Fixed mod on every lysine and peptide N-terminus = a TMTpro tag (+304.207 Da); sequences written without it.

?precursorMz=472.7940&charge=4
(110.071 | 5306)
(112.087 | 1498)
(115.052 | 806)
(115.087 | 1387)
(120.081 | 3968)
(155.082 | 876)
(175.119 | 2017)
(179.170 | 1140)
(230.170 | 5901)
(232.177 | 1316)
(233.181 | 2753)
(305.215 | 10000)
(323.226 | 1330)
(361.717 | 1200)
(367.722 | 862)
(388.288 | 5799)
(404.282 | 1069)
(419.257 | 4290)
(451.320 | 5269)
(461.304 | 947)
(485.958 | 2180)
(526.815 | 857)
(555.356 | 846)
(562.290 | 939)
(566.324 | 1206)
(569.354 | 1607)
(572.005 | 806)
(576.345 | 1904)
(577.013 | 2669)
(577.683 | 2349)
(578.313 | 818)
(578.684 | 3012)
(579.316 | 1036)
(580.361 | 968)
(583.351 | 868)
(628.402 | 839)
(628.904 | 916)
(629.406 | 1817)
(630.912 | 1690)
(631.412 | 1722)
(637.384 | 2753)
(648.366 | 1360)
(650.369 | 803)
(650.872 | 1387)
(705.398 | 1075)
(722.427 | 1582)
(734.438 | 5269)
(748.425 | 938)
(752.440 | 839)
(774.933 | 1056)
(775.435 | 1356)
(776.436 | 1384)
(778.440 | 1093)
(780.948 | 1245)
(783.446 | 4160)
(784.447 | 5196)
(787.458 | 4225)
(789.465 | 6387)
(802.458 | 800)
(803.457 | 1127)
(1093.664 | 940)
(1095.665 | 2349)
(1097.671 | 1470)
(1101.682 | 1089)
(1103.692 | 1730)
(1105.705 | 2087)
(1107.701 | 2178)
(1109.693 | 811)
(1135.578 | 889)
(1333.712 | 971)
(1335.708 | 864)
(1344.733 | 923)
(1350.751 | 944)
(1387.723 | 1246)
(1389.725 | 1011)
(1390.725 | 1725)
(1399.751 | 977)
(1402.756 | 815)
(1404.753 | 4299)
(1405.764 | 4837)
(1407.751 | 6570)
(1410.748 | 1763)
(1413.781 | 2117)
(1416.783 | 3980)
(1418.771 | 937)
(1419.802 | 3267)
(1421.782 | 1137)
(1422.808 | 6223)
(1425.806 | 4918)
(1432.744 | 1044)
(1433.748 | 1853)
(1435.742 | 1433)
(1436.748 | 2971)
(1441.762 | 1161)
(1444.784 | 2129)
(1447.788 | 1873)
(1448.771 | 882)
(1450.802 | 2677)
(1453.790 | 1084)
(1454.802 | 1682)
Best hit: NFRKPGEK [fairly confident]
Molecular formula: C67[13C]21H145N17[15N]6O21
Precursor mass error: -2.3 ppm
Organism: Homo sapiens
Observed mass: 1887.147 Da
What each peak is: y1 +K (451.320), y2 +E (580.361), y3 +G (637.384), y4 +P (734.438), y4(2+) (367.722), b1 +N (419.257), b2 +F (566.324), b3 +R (722.427), b3(2+) (361.717), b3-NH3 (705.398), b4-NH3(2+) (569.354), imm(R-NH3) (112.087), imm(F) (120.081), intact tag (305.215)

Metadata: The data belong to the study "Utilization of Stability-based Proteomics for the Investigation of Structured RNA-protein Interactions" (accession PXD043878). The sample analysed here came from Homo sapiens. The peptides result from digestion with trypsin. Fragment spectra were generated by HCD and measured on Orbitrap Exploris 480.